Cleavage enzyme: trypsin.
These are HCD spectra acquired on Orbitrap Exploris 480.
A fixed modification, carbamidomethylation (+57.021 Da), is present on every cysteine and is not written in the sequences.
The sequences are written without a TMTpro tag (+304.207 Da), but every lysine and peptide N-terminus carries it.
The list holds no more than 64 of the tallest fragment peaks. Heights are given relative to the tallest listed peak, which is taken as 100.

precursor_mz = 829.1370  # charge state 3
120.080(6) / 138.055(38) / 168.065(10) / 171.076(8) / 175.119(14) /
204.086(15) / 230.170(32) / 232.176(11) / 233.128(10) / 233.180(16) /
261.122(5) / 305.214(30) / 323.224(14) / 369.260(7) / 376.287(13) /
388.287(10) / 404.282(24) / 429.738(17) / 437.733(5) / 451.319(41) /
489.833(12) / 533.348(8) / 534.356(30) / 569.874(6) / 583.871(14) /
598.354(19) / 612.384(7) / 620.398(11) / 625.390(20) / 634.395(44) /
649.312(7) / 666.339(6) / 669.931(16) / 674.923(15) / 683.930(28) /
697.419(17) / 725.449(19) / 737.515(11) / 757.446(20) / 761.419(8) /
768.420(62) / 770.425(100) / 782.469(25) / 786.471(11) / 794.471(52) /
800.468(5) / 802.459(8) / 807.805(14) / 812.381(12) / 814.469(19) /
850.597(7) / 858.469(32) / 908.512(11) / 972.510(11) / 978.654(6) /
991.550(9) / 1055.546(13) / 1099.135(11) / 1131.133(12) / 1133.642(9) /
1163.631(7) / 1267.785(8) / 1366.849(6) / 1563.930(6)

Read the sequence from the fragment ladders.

Precursor m/z = 829.1370, charge = 3+, neutral mass = 2484.389 Da.

y ions read from the C-terminal end; the starting point is water plus a proton (19.018):
y1 451.319: +432.301 = K(+304.21)
y2 598.354: +147.035 = M(+15.99)
y3 761.419: +163.065 = Y
y4 858.469: +97.050 = P
y5 972.510: +114.041 = N
The last y ion falls 1512.89 short of MH+, which corresponds to an unresolved gap

Reading the b ions from the N-terminus, with a proton (1.007) as the start:
b1 737.515: +736.508 = K(+304.21) with the terminal +304.21
b2 850.597: +113.082 = L/I
b3 978.654: +128.057 = Q
b 1267.785: +289.131 = an unresolved gap
b 1366.849: +99.064 = V

The complement of y 972.510 lies 147.04 from b 1366.849: M(+15.99)

These steps get as far as KLQ[gap 289.131]VM[Oxidation]NPYM[Oxidation]K, leaving the gaps open. L is written for L/I.

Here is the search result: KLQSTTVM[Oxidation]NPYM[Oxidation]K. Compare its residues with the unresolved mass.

STT weighs 289.127, for the gap of 289.131.
Its calculated mass is 2484.390 Da, and the precursor gives 2484.389.

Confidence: 99%
Peak annotations:
y1	451.319
y2	598.354
y3	761.419
y4	858.469
y4^2+	429.738
y5	972.510
b1	737.515
b1^2+	369.260
b2	850.597
b3	978.654
b3^2+	489.833
b4^2+	533.348
b5^2+	583.871
b6	1267.785
b6^2+	634.395
b7	1366.849
b7^2+	683.930
b8^2+	757.446
b9^2+	814.469
y2-CH4SO	534.356
y3-CH4SO	697.419
y4-CH4SO	794.471
y5-CH4SO	908.512
y6-CH4SO	1055.546
b6-H2O^2+	625.390
b7-H2O^2+	674.923
b9-CH4SO	1563.930
p-CH4SO^3+	807.805
whole tag	305.214